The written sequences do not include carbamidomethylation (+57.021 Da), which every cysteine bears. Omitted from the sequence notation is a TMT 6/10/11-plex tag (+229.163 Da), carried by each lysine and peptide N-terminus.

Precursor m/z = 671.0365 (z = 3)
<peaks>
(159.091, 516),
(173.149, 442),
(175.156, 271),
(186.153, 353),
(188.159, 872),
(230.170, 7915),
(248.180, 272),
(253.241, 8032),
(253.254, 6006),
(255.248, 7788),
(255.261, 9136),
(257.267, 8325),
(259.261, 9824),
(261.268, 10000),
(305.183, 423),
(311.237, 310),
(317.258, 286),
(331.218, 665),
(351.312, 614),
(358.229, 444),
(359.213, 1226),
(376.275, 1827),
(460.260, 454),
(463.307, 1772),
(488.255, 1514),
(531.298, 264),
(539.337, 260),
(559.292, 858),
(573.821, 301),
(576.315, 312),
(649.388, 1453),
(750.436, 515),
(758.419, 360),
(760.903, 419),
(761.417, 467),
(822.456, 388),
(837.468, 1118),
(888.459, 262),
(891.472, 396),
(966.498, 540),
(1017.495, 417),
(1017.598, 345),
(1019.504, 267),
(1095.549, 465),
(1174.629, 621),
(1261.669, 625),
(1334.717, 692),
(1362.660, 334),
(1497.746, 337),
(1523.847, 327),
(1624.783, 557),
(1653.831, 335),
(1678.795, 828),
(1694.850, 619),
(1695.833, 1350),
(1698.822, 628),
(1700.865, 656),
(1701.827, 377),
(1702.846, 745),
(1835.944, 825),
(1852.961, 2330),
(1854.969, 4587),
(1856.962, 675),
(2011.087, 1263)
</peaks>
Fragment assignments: 376.275 (y(1)+ +K), 463.307 (y(2)+ +S), 649.388 (y(3)+ +W), 750.436 (y(4)+ +T), 837.468 (y(5)+ +S), 1095.549 (y(7)+ +EE), 1523.847 (y(9)+ +AK), 359.213 (b(1)+ +E), 488.255 (b(2)+ +E), 559.292 (b(3)+ +A), 1174.629 (b(6)+ +KEE), 1261.669 (b(7)+ +S), 331.218 (a(1)+), 460.260 (a(2)+), 531.298 (a(3)+), 2011.087 (precursor+), 159.091 (imm. W), 230.170 (cleaved tag)
Matches:
1) EEAKEESTWSK (prob. 90%)
Formula: C80[13C]12H146N17[15N]3O29 | Calculated monoisotopic mass: 2010.0878 Da | Precursor error: -0.1 ppm | Share of listed intensity explained: 22% | Protein: Hypoxia up-regulated protein 1 (MGAL_10B092176A, A0A8B6D4X4) | Position in protein: 555-565 | Organism: Mytilus galloprovincialis | Precursor neutral mass: 2010.088 Da

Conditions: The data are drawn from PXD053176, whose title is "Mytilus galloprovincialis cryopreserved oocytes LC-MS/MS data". The sample derives from Mytilus galloprovincialis. Recorded for this sample: material: oocytes; multiplexed conditions: seawater control, DMSO 1.5 M, ethylene glycol 1.5 M, each cryoprotectant with flash freezing or monitored slow freezing; fraction: 3. Protease used: trypsin. MS used: LTQ Orbitrap Elite.